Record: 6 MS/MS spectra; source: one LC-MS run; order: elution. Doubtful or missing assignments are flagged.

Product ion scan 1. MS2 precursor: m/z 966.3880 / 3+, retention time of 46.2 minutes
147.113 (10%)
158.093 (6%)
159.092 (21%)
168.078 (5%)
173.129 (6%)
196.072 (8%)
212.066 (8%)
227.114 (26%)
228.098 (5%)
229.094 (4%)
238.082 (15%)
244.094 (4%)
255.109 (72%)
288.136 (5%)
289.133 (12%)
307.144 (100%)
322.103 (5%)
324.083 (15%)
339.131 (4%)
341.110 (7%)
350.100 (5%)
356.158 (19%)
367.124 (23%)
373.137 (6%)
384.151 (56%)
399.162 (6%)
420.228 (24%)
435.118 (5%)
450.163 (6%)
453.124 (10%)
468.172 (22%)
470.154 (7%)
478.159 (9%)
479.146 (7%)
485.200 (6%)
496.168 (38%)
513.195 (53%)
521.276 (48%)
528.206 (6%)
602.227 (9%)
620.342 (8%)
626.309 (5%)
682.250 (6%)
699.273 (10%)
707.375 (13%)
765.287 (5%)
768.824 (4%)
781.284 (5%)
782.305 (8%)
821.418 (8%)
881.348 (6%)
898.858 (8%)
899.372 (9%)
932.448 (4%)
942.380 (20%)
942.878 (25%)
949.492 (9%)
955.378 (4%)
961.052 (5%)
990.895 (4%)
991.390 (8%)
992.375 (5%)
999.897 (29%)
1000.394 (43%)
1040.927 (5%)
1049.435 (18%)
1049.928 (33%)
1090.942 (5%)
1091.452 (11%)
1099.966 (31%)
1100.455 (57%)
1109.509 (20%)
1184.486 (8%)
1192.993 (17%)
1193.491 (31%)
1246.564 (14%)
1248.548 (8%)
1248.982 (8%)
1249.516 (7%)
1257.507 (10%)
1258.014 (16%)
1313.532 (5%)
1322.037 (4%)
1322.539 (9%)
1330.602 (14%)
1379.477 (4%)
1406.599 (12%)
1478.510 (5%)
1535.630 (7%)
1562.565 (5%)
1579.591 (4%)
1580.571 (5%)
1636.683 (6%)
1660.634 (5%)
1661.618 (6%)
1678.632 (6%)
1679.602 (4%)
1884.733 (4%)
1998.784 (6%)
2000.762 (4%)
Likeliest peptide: [+26.0157]-NNEEWTVDSC[+57.0215]TEC[+57.0215]HC[+57.0215]QNSVTIC[+57.0215]K [0.70] / another sequence or form [0.30]
Assignments: 147.113 = y1; 159.092 = imm. W; 227.114 = a2; 238.082 = b2-NH3; 244.094 = int NE; 255.109 = b2; 288.136 = int WT; 289.133 = y2-H2O; 307.144 = y2; 356.158 = a3; 367.124 = b3-NH3; 373.137 = int NEE; 384.151 = b3; 420.228 = y3; 478.159 = int SC[+57.0215]TE; 485.200 = a4; 496.168 = b4-NH3; 513.195 = b4; 521.276 = y4; 620.342 = y5; 682.250 = b5-NH3; 699.273 = b5; 707.375 = y6; 782.305 = b6-H2O; 821.418 = y7; 898.858 = y14(2+); 932.448 = y8-NH3; 942.380 = y15(2+); 942.878 = y15(2+)+i; 990.895 = y16-H2O(2+); 991.390 = y16-NH3(2+); 999.897 = y16(2+); 1000.394 = y16(2+)+i; 1040.927 = y17-NH3(2+); 1049.435 = y17(2+); 1049.928 = y17(2+)+i; 1090.942 = y18-H2O(2+); 1091.452 = y18-H2O(2+)+i; 1109.509 = y9; 1184.486 = y19-NH3(2+); 1192.993 = y19(2+); 1193.491 = y19(2+)+i; 1246.564 = y10; 1257.507 = y20(2+); 1258.014 = y20(2+)+i; 1313.532 = y21-NH3(2+); 1322.037 = y21(2+); 1322.539 = y21(2+)+i; 1406.599 = y11; 1535.630 = y12; 1636.683 = y13; 1998.784 = y16

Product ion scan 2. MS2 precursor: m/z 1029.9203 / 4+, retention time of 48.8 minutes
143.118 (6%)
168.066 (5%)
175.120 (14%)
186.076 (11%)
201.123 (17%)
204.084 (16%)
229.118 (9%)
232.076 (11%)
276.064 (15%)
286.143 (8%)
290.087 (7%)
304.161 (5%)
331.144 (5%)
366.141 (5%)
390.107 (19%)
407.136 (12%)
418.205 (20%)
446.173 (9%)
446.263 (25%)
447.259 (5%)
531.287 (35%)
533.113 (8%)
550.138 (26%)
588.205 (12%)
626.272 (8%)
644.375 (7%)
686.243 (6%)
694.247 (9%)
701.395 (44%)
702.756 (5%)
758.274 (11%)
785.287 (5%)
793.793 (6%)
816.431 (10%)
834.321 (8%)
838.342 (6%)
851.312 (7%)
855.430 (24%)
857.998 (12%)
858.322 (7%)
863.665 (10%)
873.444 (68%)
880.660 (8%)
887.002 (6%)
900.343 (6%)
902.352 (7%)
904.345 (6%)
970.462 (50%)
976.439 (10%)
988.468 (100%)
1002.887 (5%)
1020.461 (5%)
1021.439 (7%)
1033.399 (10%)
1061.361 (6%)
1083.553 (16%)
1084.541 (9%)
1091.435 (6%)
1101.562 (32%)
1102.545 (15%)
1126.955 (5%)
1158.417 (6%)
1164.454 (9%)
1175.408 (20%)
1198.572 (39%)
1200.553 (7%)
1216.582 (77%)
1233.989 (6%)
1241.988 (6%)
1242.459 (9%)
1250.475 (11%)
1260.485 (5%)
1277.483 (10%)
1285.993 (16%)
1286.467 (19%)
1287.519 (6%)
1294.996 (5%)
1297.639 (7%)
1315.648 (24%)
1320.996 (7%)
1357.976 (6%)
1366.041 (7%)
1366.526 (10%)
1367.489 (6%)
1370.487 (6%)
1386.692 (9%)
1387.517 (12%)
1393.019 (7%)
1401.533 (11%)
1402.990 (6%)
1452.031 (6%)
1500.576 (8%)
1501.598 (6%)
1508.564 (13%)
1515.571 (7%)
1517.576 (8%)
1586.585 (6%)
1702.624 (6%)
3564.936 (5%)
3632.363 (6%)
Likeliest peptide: C[+57.0215]DNC[+57.0215]PYNHNPDQADTD[-18.0106]KNGEGDAC[+57.0215]AVDIDGDGILNER [0.25] / C[+57.0215]DNC[+57.0215]PYNHNPDQADT[-18.0106]DKNGEGDAC[+57.0215]AVDIDGDGILNER [0.25] / C[+57.0215]DNC[+57.0215]PYNHNPDQADTDKNGE[-18.0106]GDAC[+57.0215]AVDIDGDGILNER [0.20] / C[+57.0215]DNC[+57.0215]PYNHNPDQADTDKNGEGD[-18.0106]AC[+57.0215]AVDIDGDGILNER [0.10] / another sequence or form [0.20]
Assignments (best match): 175.120 = y1; 201.123 = int DI-CO; 229.118 = int DI; 232.076 = int AC[+57.0215]; 276.064 = b2; 286.143 = int AVD; 304.161 = y2; 331.144 = int C[+57.0215]AV; 390.107 = b3; 418.205 = y3; 446.173 = int C[+57.0215]AVD; 531.287 = y4; 533.113 = b4-NH3; 550.138 = b4; 588.205 = b9(2+); 626.272 = int PYNHN; 644.375 = y5; 694.247 = b11(2+); 701.395 = y6; 758.274 = b12(2+); 785.287 = b13-NH3(2+); 793.793 = b13(2+); 816.431 = y7; 851.312 = b14(2+); 855.430 = y8-H2O; 873.444 = y8; 970.462 = y9-H2O; 988.468 = y9; 1061.361 = b8; 1083.553 = y10-H2O; 1084.541 = y10-NH3; 1101.562 = y10; 1158.417 = b32(3+); 1164.454 = b20(2+); 1175.408 = b9; 1198.572 = y11-H2O; 1216.582 = y11; 1250.475 = b22(2+); 1277.483 = b23-NH3(2+); 1285.993 = b23(2+); 1297.639 = y12-H2O; 1315.648 = y12; 1386.692 = y13; 1393.019 = b25-NH3(2+); 1401.533 = b25(2+); 1508.564 = b27(2+); 1586.585 = b13

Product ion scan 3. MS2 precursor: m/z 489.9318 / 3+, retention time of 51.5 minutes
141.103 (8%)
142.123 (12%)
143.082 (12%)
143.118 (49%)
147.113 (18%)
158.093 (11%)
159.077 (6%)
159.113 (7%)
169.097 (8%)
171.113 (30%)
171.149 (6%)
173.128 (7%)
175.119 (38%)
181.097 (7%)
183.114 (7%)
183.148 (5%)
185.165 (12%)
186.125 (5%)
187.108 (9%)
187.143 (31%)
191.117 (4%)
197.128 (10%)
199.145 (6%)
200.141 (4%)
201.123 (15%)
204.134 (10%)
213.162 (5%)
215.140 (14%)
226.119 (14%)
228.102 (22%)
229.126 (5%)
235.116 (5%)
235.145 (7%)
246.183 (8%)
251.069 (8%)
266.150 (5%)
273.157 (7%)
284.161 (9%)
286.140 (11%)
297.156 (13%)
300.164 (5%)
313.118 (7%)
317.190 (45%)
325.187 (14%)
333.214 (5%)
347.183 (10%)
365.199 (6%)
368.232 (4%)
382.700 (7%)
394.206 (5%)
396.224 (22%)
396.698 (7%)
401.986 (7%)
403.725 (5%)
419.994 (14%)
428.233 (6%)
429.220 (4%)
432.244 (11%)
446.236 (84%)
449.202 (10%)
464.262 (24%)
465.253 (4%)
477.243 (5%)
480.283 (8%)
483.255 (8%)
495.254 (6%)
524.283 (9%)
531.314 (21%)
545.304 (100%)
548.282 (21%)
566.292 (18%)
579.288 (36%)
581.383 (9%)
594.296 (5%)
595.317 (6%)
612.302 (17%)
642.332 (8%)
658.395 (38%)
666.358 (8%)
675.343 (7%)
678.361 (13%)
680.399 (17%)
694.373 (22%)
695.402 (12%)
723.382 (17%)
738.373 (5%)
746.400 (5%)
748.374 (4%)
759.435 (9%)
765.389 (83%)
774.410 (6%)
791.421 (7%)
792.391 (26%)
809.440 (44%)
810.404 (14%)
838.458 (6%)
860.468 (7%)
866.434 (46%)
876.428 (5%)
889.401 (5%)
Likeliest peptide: APQVST[+27.9949]PTLVEAAR [0.65] / APQVSTPT[+27.9949]LVEAAR [0.10] / APQVS[+27.9949]TPTLVEAAR [0.10]
Assignments (best match): 141.103 = a2; 158.093 = y1-NH3; 169.097 = b2; 175.119 = y1; 229.126 = y2-NH3; 273.157 = y5(2+); 297.156 = b3; 300.164 = y3-NH3; 317.190 = y3; 325.187 = int PQV; 368.232 = a4; 396.224 = b4; 446.236 = y4; 483.255 = b5; 545.304 = y5; 594.296 = b6-H2O; 612.302 = b6; 658.395 = y6; 759.435 = y7; 792.391 = b8-H2O; 810.404 = b8

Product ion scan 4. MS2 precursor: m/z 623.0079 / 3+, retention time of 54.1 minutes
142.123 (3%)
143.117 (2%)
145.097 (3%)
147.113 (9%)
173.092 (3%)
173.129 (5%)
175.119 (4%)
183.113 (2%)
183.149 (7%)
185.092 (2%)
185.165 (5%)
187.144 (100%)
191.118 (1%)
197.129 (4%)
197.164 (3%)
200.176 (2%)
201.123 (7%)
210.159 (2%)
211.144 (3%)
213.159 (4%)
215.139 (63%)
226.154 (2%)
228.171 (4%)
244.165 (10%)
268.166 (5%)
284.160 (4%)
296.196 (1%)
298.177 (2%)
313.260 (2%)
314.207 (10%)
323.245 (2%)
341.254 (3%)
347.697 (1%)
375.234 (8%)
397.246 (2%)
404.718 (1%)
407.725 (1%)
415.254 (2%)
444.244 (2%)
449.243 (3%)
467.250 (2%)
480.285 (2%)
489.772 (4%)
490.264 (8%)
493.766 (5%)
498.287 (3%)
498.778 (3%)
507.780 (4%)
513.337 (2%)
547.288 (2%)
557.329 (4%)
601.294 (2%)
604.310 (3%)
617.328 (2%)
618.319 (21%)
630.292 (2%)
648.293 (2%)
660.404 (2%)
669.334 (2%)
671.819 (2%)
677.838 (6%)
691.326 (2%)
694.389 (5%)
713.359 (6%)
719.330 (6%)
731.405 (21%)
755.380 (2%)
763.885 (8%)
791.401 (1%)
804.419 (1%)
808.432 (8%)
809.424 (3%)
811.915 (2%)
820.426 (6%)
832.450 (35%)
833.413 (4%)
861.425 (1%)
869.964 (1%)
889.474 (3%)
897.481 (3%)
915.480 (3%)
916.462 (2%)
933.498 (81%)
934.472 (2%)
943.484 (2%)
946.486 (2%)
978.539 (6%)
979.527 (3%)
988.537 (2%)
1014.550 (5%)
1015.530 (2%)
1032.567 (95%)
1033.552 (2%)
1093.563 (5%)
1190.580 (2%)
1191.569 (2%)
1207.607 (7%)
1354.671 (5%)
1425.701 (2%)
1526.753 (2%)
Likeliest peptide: KVITAFNDGLNHLD[-18.0106]SLK [0.50] / KVITAFNDGLNHLDS[-18.0106]LK [0.40]
Assignments (best match): 147.113 = y1; 200.176 = a2; 210.159 = b2-H2O; 211.144 = b2-NH3; 228.171 = b2; 313.260 = a3; 323.245 = b3-H2O; 341.254 = b3; 347.697 = y6(2+); 404.718 = y7(2+); 444.244 = y4; 489.772 = y9(2+); 513.337 = b5; 547.288 = y10(2+); 557.329 = y5; 604.310 = y11(2+); 617.328 = parent-NH3(3+); 660.404 = b6; 669.334 = y12-NH3(2+); 677.838 = y12(2+); 694.389 = y6; 713.359 = y13(2+); 755.380 = y14-NH3(2+); 763.885 = y14(2+); 791.401 = y7-NH3; 804.419 = b15(2+); 808.432 = y7; 811.915 = y15-NH3(2+); 820.426 = y15(2+); 869.964 = y16(2+); 889.474 = b8; 946.486 = b9; 978.539 = y9; 1093.563 = y10; 1190.580 = y11-NH3; 1207.607 = y11; 1354.671 = y12; 1425.701 = y13; 1526.753 = y14

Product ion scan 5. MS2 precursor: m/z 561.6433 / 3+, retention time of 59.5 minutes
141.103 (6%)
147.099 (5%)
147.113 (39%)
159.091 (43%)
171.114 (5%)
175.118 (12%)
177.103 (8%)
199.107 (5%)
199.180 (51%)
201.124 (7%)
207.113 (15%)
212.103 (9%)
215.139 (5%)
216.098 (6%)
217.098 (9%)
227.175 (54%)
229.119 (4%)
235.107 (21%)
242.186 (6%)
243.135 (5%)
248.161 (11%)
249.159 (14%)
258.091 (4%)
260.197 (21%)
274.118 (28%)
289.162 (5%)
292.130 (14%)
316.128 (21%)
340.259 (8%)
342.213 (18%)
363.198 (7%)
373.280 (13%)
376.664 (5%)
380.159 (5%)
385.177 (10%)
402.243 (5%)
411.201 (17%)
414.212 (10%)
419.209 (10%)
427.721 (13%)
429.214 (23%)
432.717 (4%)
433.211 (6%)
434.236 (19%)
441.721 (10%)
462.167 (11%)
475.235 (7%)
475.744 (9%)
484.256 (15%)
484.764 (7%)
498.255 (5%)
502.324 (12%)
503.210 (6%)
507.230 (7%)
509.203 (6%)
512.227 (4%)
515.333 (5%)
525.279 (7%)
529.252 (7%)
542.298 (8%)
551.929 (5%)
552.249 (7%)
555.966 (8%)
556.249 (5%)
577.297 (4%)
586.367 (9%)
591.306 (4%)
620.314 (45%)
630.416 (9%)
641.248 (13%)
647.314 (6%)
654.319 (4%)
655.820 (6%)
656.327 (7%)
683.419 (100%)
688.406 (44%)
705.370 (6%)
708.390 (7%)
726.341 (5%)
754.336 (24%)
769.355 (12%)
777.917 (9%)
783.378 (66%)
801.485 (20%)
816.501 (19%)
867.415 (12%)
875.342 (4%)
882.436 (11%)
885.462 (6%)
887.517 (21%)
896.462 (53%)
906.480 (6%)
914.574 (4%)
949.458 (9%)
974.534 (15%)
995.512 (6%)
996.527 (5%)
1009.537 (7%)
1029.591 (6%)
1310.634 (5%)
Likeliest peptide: unidentified

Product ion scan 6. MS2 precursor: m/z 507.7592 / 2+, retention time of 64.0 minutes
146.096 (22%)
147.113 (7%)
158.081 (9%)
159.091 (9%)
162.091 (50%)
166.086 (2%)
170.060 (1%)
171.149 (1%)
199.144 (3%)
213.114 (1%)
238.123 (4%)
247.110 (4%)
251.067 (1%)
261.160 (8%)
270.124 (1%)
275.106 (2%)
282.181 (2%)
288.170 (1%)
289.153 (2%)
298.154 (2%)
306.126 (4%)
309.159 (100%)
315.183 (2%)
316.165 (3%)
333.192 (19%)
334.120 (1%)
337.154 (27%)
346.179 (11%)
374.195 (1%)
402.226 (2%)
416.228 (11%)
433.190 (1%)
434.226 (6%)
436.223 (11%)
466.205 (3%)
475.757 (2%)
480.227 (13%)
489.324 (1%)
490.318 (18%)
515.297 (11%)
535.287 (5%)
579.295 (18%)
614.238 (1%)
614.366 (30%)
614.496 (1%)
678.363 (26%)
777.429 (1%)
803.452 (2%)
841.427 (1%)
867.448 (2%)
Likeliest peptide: [+26.0157]-FYVVM[+15.9949]WK [0.85] / another sequence or form [0.15]
Error: -0.6 ppm
Assignments: 146.096 = a1; 147.113 = y1; 159.091 = imm. W; 171.149 = int VV-CO; 199.144 = int VV; 247.110 = int VM[+15.9949]; 306.126 = int M[+15.9949]W-CO; 309.159 = a2; 315.183 = y2-H2O; 316.165 = y2-NH3; 333.192 = y2; 334.120 = int M[+15.9949]W; 337.154 = b2; 346.179 = int VVM[+15.9949]; 416.228 = y3-CH4SO; 433.190 = int VM[+15.9949]W; 436.223 = b3; 475.757 = parent-CH4SO(2+); 480.227 = y3; 515.297 = y4-CH4SO; 535.287 = b4; 579.295 = y4; 614.366 = y5-CH4SO; 678.363 = y5; 777.429 = y6-CH4SO; 841.427 = y6

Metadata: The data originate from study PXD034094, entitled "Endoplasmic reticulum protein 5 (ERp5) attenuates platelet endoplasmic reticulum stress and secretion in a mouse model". Sample species: Mus musculus. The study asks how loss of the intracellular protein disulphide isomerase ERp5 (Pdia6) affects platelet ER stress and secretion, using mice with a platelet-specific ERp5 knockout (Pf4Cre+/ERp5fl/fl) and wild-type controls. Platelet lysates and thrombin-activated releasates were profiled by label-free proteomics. Washed mouse platelets stimulated with thrombin (0.5 U/ml, 5 min); releasate and pellet lysed in SDC, reduced, alkylated, trypsin-digested, StageTip cleanup; nanoLC C18 50 cm, 70 min gradient, Orbitrap DDA top-20 HCD. Sample conditions: genotype: wild type; material: platelet releasate; treatment: thrombin 0.5 U/ml; time: 5 min; sex: male. Proteolytic enzyme: trypsin. The instrument in this experiment was Q Exactive HF; ions were fragmented by HCD.